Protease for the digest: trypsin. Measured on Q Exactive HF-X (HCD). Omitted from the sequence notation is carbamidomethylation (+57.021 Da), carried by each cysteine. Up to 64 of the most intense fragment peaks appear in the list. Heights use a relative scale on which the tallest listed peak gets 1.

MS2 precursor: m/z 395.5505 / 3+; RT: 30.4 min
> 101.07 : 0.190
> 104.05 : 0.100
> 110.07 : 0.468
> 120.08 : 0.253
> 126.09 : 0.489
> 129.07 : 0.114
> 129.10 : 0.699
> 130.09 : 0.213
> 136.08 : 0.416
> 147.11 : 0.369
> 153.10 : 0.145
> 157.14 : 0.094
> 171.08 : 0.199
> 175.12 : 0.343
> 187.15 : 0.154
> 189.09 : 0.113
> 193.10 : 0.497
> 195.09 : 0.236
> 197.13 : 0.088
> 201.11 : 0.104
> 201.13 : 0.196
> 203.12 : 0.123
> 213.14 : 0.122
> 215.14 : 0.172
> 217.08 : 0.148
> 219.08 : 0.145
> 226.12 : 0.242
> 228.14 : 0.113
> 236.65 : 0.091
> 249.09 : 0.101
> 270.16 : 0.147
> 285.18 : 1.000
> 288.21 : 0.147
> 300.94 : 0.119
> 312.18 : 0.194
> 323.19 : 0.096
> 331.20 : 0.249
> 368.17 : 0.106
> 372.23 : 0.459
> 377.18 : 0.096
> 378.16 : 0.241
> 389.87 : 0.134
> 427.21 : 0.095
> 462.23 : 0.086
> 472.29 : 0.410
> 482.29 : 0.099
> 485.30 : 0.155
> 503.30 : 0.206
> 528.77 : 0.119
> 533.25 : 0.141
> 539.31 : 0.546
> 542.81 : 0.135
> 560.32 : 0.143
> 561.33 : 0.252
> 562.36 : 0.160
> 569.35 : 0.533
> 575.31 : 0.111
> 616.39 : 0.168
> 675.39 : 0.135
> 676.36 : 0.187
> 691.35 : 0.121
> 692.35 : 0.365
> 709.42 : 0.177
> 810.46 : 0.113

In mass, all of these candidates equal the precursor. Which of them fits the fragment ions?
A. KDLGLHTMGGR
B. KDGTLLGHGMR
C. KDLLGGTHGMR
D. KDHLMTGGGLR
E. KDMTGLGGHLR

KDMTGLGGHLR, labeled E.

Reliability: 99%
Ion assignments:
ion	m/z
y5	539.31
immonium H	110.07
y1	175.12
b2-H2O	226.12
y7	709.42
y2	288.21
y5(2+)	270.16
b5	533.25
p-NH3(3+)	389.87
y3(2+)	213.14
y10(2+)	528.77
y8	810.46
immonium M	104.05
y4	482.29